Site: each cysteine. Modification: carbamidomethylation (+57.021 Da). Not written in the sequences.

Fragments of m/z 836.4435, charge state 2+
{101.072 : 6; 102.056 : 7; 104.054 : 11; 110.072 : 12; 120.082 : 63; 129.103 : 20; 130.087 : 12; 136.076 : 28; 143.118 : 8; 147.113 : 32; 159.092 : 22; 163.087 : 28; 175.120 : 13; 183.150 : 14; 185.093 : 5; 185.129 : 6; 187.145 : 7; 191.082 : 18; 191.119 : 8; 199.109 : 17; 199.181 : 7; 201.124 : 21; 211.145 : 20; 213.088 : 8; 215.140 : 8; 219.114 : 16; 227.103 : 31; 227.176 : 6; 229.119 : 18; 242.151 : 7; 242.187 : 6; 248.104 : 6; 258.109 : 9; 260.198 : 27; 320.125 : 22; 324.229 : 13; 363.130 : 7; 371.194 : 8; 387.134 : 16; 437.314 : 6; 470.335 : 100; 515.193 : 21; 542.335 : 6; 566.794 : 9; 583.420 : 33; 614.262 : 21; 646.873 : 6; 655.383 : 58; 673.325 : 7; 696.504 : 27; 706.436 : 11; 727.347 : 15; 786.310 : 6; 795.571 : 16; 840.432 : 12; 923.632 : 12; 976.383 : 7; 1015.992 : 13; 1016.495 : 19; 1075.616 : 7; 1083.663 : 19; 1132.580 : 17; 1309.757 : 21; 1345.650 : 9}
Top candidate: (carb)-FGDPECQVILPLLK 0.99
Molecular formula: C76H122N18O22S
Theoretical neutral mass: 1670.8702 Da
Matched intensity: 69%
Protein match: Trifunctional purine biosynthetic protein adenosine-3 (GART, P22102)
Species: Homo sapiens
Precursor neutral mass: 1670.872 Da
Order not fixed by the main ion series: P4-E5, P11-L12
Peak identities:
m/z 101.072: Q immonium
m/z 102.056: E immonium
m/z 120.082: F immonium
m/z 129.103: y1-H2O+
m/z 130.087: y1-NH3+
m/z 147.113: y1+
m/z 163.087: a1+
m/z 183.150: LP-CO internal
m/z 185.093: DP-CO internal
m/z 191.082: b1+
m/z 199.109: PE-CO internal
m/z 199.181: IL-CO internal
m/z 211.145: LP internal
m/z 213.088: DP internal
m/z 227.103: PE internal
m/z 227.176: IL internal
m/z 242.187: y2-H2O+
m/z 248.104: b2+
m/z 260.198: y2+
m/z 324.229: ILP internal
m/z 363.130: b3+
m/z 387.134: PEC internal
m/z 437.314: ILPL internal
m/z 470.335: y4+
m/z 515.193: PECQ internal
m/z 542.335: y9++
m/z 583.420: y5+
m/z 614.262: PECQV internal
m/z 646.873: y11-NH3++
m/z 655.383: y11++
m/z 696.504: y6+
m/z 727.347: PECQVI internal
m/z 795.571: y7+
m/z 923.632: y8+
m/z 976.383: b8+
m/z 1083.663: y9+
m/z 1309.757: y11+

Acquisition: Organism(s): Homo sapiens. Conditions of this sample: material: bladder tissue; method: LC-MS/MS, Q Exactive HF. Cleavage enzyme: trypsin. Fragmentation technique: HCD.